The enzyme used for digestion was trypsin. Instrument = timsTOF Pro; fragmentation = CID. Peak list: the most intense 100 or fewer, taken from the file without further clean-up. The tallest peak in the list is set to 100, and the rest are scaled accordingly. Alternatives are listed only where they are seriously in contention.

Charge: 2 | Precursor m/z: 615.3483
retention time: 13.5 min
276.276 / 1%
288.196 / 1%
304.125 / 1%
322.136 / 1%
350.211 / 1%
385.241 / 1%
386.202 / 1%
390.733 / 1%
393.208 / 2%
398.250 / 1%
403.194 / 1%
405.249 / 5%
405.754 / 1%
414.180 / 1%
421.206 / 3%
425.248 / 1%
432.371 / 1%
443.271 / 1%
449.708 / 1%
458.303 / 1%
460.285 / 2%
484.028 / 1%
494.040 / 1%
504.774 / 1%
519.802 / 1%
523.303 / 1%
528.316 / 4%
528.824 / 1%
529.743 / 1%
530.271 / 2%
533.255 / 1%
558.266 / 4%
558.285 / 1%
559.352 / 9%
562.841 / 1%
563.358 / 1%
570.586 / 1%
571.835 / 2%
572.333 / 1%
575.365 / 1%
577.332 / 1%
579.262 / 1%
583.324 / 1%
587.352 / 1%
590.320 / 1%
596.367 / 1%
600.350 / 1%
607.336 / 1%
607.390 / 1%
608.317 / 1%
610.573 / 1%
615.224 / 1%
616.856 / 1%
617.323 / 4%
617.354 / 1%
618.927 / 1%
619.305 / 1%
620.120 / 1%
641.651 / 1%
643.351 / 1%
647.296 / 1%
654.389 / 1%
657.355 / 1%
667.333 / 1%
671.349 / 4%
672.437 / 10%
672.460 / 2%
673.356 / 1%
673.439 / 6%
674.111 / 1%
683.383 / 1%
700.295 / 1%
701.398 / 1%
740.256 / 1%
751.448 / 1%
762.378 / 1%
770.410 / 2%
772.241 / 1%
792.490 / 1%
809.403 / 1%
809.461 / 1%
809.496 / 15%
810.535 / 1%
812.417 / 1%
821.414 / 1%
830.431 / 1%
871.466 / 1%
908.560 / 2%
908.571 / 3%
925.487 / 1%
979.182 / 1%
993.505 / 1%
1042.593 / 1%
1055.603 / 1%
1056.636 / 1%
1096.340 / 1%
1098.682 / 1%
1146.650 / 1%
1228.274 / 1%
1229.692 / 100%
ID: SSFVHLVTALR [0.99]
Chemical formula: C56H92N16O15 | Theoretical neutral mass: 1228.6928 Da | Error: -8.7 ppm | Share of listed intensity explained: 78% | Observed mass: 1228.682 Da
Fragment assignments:
- b3-H2O, 304.125
- b3, 322.136
- internal LVTA, 385.241
- b4-H2O, 403.194
- y7^2, 405.249
- y7^2 M+1, 405.754
- b4, 421.206
- y4, 460.285
- y9-NH3^2, 519.802
- y9^2, 528.316
- a5, 530.271
- b5, 558.266
- y5, 559.352
- y10^2, 571.835
- y10^2 M+1, 572.333
- a6, 643.351
- b6, 671.349
- y6, 672.437
- y6 M+1, 673.439
- b7, 770.410
- y7, 809.496
- b8, 871.466
- y8, 908.571
- parent, 1229.692